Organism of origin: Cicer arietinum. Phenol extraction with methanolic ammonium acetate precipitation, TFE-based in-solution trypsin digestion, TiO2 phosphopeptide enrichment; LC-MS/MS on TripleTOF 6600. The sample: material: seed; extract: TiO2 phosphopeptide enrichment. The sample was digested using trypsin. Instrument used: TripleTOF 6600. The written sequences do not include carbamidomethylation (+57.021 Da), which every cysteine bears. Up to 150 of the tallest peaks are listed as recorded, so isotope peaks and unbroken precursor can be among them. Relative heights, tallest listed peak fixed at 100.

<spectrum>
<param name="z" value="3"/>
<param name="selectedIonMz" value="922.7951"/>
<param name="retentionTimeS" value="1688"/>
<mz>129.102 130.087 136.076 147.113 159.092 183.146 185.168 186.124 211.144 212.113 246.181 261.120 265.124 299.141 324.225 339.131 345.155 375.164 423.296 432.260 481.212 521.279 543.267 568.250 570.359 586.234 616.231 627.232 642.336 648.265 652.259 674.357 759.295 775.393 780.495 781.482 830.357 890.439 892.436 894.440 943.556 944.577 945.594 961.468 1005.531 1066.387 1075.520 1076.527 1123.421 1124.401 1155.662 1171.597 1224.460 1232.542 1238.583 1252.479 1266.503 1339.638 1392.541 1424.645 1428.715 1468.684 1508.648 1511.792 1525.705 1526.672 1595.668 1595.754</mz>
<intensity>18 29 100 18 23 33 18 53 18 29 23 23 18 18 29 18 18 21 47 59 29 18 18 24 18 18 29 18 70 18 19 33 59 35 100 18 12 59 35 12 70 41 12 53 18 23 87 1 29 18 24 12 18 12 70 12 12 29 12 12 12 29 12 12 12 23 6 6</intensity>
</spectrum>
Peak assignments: y1 at 147.113 | y2 at 246.181 | y3 at 432.260 | y5 at 674.357 | y7 at 890.439 | y8 at 961.468 | y9 at 1075.520 | y10 at 1238.583 | y11 at 1339.638 | y12 at 1468.684 | y13 at 1525.705 | b8 at 780.495 | b9 at 943.556 | y1-H2O at 129.102 | y1-NH3 at 130.087 | y13-NH3 at 1508.648 | y14-NH3 at 1595.668 | b15-NH3 at 1511.792 | b17-H2O++ at 894.440 | internal GK at 186.124 | internal PI at 211.144 | internal PILV at 423.296 | imm. Y at 136.076 | imm. W at 159.092 | y9 isotope at 1076.527
Peptide candidates:
#1 ATGKPILVYPNSGETYNADTNQWVK | 99%
Modified residues: none; Elemental formula: C124H188N32O40; Precursor error: -0.9 ppm; Species: Cicer arietinum; Observed mass: 2765.363 Da; Order not shown by the fragments: A1-V8, P10-S12, D19-T20, N21-Q22